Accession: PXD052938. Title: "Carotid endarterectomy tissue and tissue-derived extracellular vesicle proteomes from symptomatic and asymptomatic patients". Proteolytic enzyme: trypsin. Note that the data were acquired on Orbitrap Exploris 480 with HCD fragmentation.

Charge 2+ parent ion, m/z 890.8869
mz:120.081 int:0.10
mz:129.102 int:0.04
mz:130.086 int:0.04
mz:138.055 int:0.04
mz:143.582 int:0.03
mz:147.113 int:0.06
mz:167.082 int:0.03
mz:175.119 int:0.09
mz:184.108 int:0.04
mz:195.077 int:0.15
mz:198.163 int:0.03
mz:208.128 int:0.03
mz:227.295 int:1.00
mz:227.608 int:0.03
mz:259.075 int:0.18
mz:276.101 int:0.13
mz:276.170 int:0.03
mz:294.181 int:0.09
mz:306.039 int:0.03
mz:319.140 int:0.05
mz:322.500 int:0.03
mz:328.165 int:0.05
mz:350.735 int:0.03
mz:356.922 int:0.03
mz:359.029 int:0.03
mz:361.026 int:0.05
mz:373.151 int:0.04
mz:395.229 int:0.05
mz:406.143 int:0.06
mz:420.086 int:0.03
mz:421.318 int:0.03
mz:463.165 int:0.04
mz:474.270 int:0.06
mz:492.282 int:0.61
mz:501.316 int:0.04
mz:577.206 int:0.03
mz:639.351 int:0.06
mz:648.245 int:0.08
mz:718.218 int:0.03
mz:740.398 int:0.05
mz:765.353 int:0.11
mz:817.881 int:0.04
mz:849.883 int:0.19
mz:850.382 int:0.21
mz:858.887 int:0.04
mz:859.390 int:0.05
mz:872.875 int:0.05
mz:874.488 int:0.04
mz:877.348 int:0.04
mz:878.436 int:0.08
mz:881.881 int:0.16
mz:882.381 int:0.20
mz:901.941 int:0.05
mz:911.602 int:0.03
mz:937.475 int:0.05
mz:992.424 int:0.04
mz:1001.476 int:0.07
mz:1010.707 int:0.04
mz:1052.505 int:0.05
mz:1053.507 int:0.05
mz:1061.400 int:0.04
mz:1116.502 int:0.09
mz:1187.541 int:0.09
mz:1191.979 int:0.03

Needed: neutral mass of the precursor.
Mass (neutral) 1779.759 Da, computed as (m/z − 1.00728) × 2.

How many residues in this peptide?
Residues: 15.

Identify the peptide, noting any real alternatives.
1. QM(+15.99)FGNADM(+15.99)NTFPTFK [99%]

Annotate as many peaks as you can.
y4 at 492.282; precursor-NH3++ at 882.381; b2-NH3 at 259.075; precursor-H2O++ at 881.881; b2 at 276.101; imm F at 120.081; y2 at 294.181; y9 at 1116.502; y10 at 1187.541; b6-NH3 at 648.245; y8 at 1001.476; y5 at 639.351; y1 at 147.113; b3-NH3 at 406.143; y4-H2O at 474.270; y3 at 395.229; precursor-CH4SO++ 13C at 859.390; y9-CH4SO 13C at 1053.507; y6 at 740.398; y8-CH4SO at 937.475; internal FGN at 319.140; y9-CH4SO at 1052.505; y1-NH3 at 130.086; precursor-CH4SO++ at 858.887; b4-NH3 at 463.165; y1-H2O at 129.102; b5-NH3 at 577.206; y2-H2O at 276.170